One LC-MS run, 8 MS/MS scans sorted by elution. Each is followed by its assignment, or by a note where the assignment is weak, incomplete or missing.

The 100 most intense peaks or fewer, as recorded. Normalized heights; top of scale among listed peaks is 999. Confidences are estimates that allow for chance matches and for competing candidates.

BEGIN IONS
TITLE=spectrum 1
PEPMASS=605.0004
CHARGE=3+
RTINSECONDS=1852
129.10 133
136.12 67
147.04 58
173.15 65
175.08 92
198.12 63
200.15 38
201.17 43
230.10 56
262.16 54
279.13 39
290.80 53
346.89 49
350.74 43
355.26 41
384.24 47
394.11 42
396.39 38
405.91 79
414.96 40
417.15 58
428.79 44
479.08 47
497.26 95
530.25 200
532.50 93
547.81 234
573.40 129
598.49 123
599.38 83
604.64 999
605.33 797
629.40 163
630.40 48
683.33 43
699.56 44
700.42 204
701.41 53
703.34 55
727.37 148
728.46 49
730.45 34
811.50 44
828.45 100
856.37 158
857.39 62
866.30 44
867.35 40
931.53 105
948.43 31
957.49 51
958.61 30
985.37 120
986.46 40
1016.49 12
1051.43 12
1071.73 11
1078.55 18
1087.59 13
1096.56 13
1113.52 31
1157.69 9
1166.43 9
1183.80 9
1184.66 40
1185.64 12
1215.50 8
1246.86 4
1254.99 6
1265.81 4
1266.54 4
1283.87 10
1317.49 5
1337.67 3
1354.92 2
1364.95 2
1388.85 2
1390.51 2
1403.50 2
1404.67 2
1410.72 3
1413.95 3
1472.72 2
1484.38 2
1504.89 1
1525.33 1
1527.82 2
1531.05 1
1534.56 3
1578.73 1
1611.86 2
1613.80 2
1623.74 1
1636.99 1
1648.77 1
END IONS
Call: RLNITEEQ[+0.9840]QAVLNRK
How sure: 99%
Modifications: deamidation on Q8
Residues the ladder does not order: R1-N3, N13-R14
Identified fragments:
a1+	129.10
y1+	147.04
y6++	350.74
b3+	384.24
y10+++	405.91
y7++	414.96
y3+	417.15
b7++	428.79
y8++	479.08
b4+	497.26
y4+	530.25
y5+	629.40
y5+ iso1	630.40
y6-NH3+	683.33
y6+	700.42
y6+ iso1	701.41
b6+	727.37
b6+ iso1	728.46
y7+	828.45
b7+	856.37
b7+ iso1	857.39
y8+	957.49
y8+ iso1	958.61
b8+	985.37
b8+ iso1	986.46
b9-NH3+	1096.56
b9+	1113.52
b10-H2O+	1166.43
b10+	1184.66
b10+ iso1	1185.64
y10+	1215.50

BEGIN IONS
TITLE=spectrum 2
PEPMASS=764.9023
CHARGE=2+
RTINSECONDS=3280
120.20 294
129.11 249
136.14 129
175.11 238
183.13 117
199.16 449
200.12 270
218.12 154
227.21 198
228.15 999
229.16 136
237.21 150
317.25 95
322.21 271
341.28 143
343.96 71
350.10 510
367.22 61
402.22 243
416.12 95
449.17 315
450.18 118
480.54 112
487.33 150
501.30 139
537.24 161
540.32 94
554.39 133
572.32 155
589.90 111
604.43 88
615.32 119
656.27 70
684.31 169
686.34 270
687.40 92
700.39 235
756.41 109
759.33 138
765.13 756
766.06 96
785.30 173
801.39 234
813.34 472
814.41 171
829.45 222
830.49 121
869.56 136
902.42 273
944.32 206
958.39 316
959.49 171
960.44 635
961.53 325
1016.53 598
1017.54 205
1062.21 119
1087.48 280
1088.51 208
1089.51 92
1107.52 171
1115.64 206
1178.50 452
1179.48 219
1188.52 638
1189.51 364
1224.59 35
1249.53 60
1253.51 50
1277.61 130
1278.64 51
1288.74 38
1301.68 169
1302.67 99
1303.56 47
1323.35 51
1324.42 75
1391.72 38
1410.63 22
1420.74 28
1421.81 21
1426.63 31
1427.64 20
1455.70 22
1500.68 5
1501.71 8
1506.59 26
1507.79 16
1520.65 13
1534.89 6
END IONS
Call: LNITEEQ[+0.9840]QAVLNR
How sure: 75%
Runners-up: LNITEEQQ[+0.9840]AVLNR (20%)
Identified fragments for the leading candidate:
y1+	175.11
b2+	228.15
b3+	341.28
y3+	402.22
y4+	501.30
y5-H2O+ or b5-NH3+	554.39
y5+	572.32
y6+	700.39
a7+	801.39
y7+	829.45
y7+ iso1	830.49
y8+	958.39
y8+ iso1	959.49
y9+	1087.48
y9+ iso1	1088.51
y10+	1188.52
y10+ iso1	1189.51
y11+	1301.68
y11+ iso1	1302.67

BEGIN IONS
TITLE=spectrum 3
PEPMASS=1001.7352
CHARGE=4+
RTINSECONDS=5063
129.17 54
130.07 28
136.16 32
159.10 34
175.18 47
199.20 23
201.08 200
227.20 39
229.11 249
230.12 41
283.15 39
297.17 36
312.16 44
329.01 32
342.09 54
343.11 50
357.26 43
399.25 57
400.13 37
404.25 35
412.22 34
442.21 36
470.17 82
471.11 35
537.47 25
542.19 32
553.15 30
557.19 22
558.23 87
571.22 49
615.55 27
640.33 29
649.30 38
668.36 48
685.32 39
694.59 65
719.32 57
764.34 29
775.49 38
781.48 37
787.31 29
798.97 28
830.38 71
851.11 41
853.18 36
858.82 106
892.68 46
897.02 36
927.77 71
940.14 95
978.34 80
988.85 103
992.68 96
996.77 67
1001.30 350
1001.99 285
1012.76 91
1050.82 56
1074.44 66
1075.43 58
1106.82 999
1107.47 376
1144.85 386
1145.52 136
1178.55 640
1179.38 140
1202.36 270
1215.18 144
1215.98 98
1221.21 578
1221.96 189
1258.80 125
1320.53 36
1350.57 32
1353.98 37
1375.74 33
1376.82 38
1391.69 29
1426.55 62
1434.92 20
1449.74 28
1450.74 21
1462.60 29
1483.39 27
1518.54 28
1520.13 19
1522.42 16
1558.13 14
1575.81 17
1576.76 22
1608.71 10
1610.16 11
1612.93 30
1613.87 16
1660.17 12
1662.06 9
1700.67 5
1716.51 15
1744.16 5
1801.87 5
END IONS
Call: DLLGATNPANALAGTLRADYADSLTENGTHGSDSVESAAR selected as M+2
How sure: 55%
Runners-up: DLLGATNPANALAGTLRADYADSLTEN[+0.9840]GTHGSDSVESAAR selected as M+1 (40%)
Identified fragments for the leading candidate:
imm(Y)	136.16
y3++	159.10
y1+	175.18
a2+	201.08
b2+ or y2-NH3+	229.11
b3+	342.09
b4+	399.25
y4+	404.25
b5+	470.17
b5+ iso1	471.11
b6-H2O+	553.15
y11++	558.23
b6+	571.22
b7-NH3+	668.36
b7+	685.32
y7+	719.32
b8-H2O+	764.34
y10+	978.34
y29+++	988.85
y30+++	1012.76
y33+++	1106.82
y34+++	1144.85
y35+++	1178.55
y36+++	1202.36
y37-H2O+++ or y37-NH3+++	1215.18
y37+++	1221.21
y38+++	1258.80

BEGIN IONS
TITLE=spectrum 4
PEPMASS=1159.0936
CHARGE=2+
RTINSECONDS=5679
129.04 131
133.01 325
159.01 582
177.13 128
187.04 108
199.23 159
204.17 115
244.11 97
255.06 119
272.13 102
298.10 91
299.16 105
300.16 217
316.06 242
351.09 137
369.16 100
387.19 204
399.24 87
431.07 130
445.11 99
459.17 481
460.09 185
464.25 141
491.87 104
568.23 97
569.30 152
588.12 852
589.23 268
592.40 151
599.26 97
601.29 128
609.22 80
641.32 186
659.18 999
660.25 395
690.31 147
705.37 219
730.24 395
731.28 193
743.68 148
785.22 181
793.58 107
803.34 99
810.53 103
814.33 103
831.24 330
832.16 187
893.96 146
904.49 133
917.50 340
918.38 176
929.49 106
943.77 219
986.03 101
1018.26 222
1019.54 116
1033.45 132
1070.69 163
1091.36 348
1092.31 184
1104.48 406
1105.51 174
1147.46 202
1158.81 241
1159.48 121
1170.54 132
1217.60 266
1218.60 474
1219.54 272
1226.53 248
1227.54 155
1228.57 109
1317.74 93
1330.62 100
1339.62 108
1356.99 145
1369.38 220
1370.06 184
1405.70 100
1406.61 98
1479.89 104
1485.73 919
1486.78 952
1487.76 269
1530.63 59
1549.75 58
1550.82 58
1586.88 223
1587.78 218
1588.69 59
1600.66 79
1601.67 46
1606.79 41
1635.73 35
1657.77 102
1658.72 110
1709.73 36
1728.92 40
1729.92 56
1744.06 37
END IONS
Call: [+43.0058]-TEWEAATPAVAETPDIKLFGK
How sure: 90%
Modifications: carbamylation on the N-terminus
Residues the ladder does not order: T1-W3, P8-A9, E12-T13, P14-D15, G20-K21
Identified fragments:
y1-H2O+	129.04
imm(W)	159.01
y2-NH3+	187.04
y2+	204.17
y3+	351.09
b3+	460.09
y4+	464.25
y5+	592.40
y12++	659.18
y6+	705.37
b6+	731.28
b7-H2O+	814.33
y8+	917.50
y8+ iso1	918.38
b8+ or y18++	929.49
y10+	1147.46
b11+	1170.54
y11+	1218.60
y11+ iso1	1219.54
y12+	1317.74
y14+	1485.73
y14+ iso1	1486.78
y15+	1586.88
y15+ iso1	1587.78
y16+	1657.77
y16+ iso1	1658.72
y17+	1728.92

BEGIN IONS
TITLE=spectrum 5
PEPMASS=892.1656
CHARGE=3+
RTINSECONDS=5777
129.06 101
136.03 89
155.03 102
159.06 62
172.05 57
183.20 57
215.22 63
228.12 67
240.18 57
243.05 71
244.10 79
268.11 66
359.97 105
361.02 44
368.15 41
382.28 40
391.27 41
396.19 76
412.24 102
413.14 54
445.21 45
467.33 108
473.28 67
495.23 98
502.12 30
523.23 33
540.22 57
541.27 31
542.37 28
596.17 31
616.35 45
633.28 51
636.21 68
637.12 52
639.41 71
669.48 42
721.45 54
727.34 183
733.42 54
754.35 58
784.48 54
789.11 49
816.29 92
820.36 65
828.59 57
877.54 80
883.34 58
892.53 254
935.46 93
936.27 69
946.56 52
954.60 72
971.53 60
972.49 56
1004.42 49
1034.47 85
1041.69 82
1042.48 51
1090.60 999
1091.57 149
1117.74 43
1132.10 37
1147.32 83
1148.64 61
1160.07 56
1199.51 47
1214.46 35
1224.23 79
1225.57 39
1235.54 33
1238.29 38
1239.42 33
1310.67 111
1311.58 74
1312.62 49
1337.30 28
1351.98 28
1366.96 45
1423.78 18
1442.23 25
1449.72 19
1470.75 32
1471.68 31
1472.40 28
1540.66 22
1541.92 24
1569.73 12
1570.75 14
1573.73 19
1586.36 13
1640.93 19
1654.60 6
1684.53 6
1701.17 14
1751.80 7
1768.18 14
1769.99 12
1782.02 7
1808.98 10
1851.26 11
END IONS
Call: AGVPGIPPN[+0.9840]STLVFDVELLDVKPAPK
How sure: 70%
Runners-up: AGVPGIPPNSTLVFDVELLDVKPAPK selected as M+1 (15%)
Identified fragments for the leading candidate:
b2+	129.06
b3+	228.12
y2+	244.10
b5+	382.28
y4+	412.24
a6+	467.33
b6+	495.23
y5+	540.22
y6+	639.41
y7+	754.35
y20++	1090.60
b22++	1132.10
y21++	1147.32
y23++	1224.23
y13+	1470.75
y13+ iso1	1471.68

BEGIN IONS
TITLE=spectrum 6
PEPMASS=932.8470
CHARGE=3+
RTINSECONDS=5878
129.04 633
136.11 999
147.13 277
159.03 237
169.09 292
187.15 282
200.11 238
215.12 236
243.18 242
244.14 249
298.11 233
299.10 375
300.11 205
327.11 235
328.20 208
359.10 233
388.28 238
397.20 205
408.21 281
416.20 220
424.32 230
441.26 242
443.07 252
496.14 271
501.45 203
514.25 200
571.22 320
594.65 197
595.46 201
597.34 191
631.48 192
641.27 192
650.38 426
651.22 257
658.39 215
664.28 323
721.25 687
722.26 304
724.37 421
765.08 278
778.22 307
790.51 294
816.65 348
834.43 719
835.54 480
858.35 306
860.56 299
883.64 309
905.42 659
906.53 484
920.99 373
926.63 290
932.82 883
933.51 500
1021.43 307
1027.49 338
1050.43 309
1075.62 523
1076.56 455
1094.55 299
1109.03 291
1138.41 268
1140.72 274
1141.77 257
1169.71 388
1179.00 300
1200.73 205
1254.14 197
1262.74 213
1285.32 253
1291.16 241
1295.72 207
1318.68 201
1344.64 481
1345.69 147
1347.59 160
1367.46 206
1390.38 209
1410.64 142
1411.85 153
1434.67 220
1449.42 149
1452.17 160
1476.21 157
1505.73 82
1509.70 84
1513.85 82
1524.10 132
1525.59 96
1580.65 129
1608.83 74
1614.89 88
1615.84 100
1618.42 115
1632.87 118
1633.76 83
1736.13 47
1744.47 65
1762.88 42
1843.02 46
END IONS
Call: [+43.0058]-GVLKPGVELVEPTSGNTGIALAYVAAAR
How sure: 50%
Runners-up: GVLK[+43.0058]PGVELVEPTSGNTGIALAYVAAAR (40%)
Identified fragments for the leading candidate:
imm(Y)	136.11
y3++	159.03
b2+	200.11
y5++	244.14
b6++	298.11
y3-H2O+	299.10
y4+	388.28
b4+	441.26
b6+	595.46
b12++	631.48
y6+	650.38
y7+	721.25
y7+ iso1	722.26
y8+	834.43
y8+ iso1	835.54
y9+	905.42
y9+ iso1	906.53
y11+	1075.62
y24++	1179.00
b13-H2O+	1344.64
b13-H2O+ iso1	1345.69
y14+	1347.59
y15+	1434.67
y17-NH3+	1615.84
y17+	1632.87
y17+ iso1	1633.76
y19-H2O+	1843.02

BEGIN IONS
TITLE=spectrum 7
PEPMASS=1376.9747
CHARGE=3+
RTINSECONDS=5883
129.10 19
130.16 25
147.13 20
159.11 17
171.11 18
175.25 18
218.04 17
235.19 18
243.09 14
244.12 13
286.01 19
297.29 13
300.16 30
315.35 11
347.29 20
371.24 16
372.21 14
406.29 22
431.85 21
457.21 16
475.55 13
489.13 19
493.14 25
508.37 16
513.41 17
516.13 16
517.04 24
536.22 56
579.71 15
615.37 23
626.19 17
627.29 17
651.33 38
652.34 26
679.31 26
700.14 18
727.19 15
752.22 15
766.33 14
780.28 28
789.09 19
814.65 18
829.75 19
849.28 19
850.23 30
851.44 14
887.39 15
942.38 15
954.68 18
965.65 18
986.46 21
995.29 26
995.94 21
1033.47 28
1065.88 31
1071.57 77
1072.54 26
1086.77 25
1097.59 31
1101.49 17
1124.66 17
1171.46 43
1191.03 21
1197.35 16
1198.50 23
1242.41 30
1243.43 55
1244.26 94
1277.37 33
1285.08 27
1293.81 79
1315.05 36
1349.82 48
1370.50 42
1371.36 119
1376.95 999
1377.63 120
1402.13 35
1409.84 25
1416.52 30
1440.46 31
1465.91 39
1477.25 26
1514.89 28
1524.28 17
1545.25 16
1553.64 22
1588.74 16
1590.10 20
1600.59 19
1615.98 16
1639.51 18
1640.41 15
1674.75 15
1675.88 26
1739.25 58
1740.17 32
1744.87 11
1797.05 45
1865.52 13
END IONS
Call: IGEVHDGAATMDWMEQEQERGITITSAATTAFWSGMAK selected as M+2
How sure: 85%
Modifications: none
Residues the ladder does not order: I1-G2, V4-H5, G7-A8, M11-D12, W13-I24, T25-T30
Identified fragments:
y1-H2O+	129.10
y1-NH3+	130.16
y1+	147.13
imm(W)	159.11
b2+	171.11
y3++	175.25
y2+	218.04
b3+	300.16
a4+	371.24
y4+	406.29
y5+	493.14
b5+	536.22
b6+	651.33
y6+	679.31
b9+	850.23
b31+++	1101.49
b12+	1197.35
b24++	1349.82
p-H2O+++	1370.50
y26++	1465.91
y28++	1588.74
b30++	1615.98
y29++	1639.51
y30++	1674.75
y32++	1739.25

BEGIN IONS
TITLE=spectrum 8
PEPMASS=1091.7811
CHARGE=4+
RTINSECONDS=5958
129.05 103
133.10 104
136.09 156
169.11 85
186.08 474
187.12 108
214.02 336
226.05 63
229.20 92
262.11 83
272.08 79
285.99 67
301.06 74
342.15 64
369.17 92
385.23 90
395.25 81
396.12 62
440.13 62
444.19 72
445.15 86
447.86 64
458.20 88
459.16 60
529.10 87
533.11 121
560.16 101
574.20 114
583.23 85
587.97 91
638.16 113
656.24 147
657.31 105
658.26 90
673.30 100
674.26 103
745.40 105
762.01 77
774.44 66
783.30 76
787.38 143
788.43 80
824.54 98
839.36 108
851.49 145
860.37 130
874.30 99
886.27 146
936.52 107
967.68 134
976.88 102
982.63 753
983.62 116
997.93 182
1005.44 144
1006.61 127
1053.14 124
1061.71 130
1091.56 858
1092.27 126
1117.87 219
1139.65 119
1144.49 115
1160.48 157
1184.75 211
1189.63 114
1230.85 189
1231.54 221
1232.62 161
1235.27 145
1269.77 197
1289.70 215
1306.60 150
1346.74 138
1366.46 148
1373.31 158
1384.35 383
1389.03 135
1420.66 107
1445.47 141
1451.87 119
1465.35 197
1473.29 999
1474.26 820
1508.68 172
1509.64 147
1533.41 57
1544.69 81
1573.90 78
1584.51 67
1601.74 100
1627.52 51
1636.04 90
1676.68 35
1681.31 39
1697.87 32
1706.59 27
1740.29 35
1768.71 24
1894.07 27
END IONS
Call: NVSTGDVNVEM[+15.9949]NAAPGVDLTQLLNNMRSQYEQLAEQNRK selected as M+1
How sure: 70%
Runners-up: NVSTGDVNVEM[+15.9949]N[+0.9840]AAPGVDLTQLLNNMRSQYEQLAEQNRK (10%)
Identified fragments for the leading candidate:
y1-H2O+	129.05
imm(Y)	136.09
a2+	186.08
b2+	214.02
b3+	301.06
b6+	574.20
b7-NH3+ or y5-H2O+	656.24
b7+	673.30
y5+	674.26
y6+	745.40
b8+	787.38
b8+ iso1	788.43
b9+	886.27
y25+++	982.63
y17++	1061.71
b11-H2O+	1144.49
b24++	1235.27
y22++	1346.74
y37+++	1384.35
y25++	1473.29
y26++	1508.68
y27++ or a16+	1544.69
y28++	1601.74
b18-H2O+	1768.71

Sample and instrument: Proteins were proteolysed with trypsin. Instrument used: Orbitrap Fusion. Fragmentation used: HCD. Expect fragment mass errors of up to 0.5 m/z.